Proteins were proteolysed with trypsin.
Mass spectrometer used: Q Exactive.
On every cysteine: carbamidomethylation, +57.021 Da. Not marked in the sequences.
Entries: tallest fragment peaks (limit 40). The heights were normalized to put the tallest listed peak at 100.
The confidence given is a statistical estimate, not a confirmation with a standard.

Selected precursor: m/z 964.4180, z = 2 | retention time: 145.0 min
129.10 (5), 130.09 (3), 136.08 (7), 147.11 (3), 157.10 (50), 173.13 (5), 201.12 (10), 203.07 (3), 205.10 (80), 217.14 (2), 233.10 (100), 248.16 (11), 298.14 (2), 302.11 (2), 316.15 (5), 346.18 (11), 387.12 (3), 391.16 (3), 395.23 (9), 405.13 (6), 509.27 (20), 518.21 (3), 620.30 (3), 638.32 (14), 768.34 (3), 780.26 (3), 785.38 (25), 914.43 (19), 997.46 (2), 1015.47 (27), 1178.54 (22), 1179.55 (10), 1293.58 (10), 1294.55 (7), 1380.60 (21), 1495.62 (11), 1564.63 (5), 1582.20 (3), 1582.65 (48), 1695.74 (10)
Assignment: no reliable match